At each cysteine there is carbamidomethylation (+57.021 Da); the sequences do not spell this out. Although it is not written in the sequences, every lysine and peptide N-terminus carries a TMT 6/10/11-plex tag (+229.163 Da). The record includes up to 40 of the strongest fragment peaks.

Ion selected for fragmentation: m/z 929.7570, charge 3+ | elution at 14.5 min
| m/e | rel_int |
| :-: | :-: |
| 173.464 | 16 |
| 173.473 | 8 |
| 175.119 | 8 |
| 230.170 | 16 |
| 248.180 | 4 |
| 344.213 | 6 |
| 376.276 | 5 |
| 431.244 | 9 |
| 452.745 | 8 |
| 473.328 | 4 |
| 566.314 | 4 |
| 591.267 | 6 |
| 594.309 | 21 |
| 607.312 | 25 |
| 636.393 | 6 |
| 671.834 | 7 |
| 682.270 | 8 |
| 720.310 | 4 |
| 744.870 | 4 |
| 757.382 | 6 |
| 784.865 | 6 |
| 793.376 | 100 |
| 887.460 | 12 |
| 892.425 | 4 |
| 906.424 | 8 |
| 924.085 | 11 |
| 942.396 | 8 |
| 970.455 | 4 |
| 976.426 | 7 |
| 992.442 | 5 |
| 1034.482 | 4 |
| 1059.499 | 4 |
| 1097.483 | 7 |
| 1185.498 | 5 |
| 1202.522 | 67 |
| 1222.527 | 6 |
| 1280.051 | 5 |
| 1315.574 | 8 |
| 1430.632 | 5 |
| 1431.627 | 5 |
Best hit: NSYPGRPPDEQDPEQQEQCQR
Match probability: 99%
Modifications: only the fixed ones
Molecular formula: C111[13C]4H176N35[15N]O43S
Precursor error: -0.9 ppm
Explained intensity: 81%
Source protein: Uncharacterized protein (CTHT_0032730, G0S596)
Taxon: Chaetomium thermophilum
Neutral mass: 2786.249 Da
Residues whose order the peaks leave open: P4-R6, P7-D9, Q11-D12, P13-E14, Q18-Q20
Labelled peaks:
mz,ion
175.119,y1
230.170,tag ion
344.213,b1
431.244,b2
452.745,b6(2+)
566.314,a3
591.267,y4
594.309,b3
607.312,b9(2+)
671.834,b10(2+)
682.270,internal-PPDEQD
720.310,y5
784.865,b12-17(2+)
793.376,b12(2+)
887.460,b6-17
906.424,b14(2+)
924.085,precursor-17(3+)
942.396,y15(2+)
970.455,b15(2+)
976.426,y7
1034.482,b16(2+)
1097.483,y18(2+)
1185.498,y9-17
1202.522,y9
1222.527,y20(2+)

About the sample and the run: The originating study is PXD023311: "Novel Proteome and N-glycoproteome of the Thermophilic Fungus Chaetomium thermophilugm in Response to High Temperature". Species sampled: Thermochaetoides thermophila. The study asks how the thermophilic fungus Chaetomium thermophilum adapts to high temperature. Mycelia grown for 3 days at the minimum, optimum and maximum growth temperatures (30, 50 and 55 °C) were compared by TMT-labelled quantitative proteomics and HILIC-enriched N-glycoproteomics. Digestion was done with trypsin. Fragmentation by HCD; spectra measured on Q Exactive Plus.